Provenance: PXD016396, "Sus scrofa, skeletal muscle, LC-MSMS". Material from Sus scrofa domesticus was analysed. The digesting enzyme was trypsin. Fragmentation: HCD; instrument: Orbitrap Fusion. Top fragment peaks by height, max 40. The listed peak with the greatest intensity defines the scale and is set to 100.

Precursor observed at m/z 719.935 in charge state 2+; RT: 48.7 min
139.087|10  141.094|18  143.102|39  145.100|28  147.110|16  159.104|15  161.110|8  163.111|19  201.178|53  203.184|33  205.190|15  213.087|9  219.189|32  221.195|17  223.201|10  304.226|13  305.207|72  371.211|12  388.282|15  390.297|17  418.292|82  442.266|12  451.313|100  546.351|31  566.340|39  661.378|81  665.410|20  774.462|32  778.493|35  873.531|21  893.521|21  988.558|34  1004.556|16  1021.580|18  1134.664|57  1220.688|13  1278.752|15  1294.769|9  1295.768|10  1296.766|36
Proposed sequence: (itraq8)-LQDLVDK(itraq8)
Est. probability: 99%
Modified residues: an iTRAQ 8-plex tag on the N-terminus and an iTRAQ 8-plex tag on K7; Chemical formula: C50[13C]14H111N15[15N]2O19; Observed mass: 1437.855 Da
Peak labels:
- 390.297: a1
- 418.292: b1
- 451.313: y1
- 546.351: b2
- 566.340: y2
- 661.378: b3
- 665.410: y3
- 774.462: b4
- 778.493: y4
- 873.531: b5
- 893.521: y5
- 988.558: b6
- 1004.556: y6-NH3
- 1021.580: y6